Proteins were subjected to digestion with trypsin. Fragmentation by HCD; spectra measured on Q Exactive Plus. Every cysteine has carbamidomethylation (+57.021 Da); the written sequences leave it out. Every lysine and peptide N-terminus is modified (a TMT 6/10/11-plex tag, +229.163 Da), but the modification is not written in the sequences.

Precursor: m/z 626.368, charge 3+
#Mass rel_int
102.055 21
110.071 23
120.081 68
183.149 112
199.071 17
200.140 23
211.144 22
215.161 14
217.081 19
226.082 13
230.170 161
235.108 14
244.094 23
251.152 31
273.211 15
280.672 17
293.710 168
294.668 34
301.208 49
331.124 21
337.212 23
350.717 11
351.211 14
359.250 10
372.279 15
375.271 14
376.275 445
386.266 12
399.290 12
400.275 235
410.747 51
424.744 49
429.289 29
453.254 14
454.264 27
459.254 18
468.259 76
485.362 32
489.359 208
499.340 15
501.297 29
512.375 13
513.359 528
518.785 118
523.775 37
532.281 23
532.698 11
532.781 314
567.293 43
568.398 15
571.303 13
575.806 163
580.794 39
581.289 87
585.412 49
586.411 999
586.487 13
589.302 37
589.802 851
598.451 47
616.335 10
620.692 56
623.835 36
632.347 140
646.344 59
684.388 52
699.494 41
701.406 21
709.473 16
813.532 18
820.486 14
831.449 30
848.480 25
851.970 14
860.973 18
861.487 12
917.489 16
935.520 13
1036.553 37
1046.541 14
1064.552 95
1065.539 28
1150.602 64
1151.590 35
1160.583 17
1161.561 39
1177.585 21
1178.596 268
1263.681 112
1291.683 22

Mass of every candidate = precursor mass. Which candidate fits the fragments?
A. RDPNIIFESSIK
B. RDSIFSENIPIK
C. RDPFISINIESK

Choice B, RDSIFSENIPIK. Count the b and y ions that match: 5 for A, 22 for B and 4 for C.

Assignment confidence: very strong, 99%
Labelled peaks:
y(1): 376.275
y(2): 489.359
y(3): 586.411
y(3)++: 293.710
y(4): 699.494
y(5): 813.532
b(1): 386.266
b(2): 501.297
b(2)++: 251.152
b(3)++: 294.668
b(4): 701.406
b(4)++: 351.211
b(5): 848.480
b(5)++: 424.744
b(6): 935.520
b(6)++: 468.259
b(7): 1064.552
b(7)++: 532.781
b(8): 1178.596
b(8)++: 589.802
b(9): 1291.683
b(9)++: 646.344
y(1)-NH3: 359.250
y(3)-H2O: 568.398
b(3)-NH3: 571.303
b(4)-NH3: 684.388
b(5)-NH3: 831.449
b(6)-H2O++: 459.254
b(7)-H2O: 1046.541
b(7)-H2O++: 523.775
b(8)-H2O: 1160.583
b(8)-NH3: 1161.561
b(8)-H2O++: 580.794
b(8)-NH3++: 581.289
a(5): 820.486
a(7): 1036.553
a(8): 1150.602
a(9): 1263.681
prec-NH3+++: 620.692
internal IP-CO: 183.149
internal SE-H2O: 199.071
internal IP: 211.144
internal SE: 217.081
internal EN-H2O: 226.082
internal FS: 235.108
internal EN: 244.094
internal SEN: 331.124
imm. E: 102.055
imm. F: 120.081
tag ion: 230.170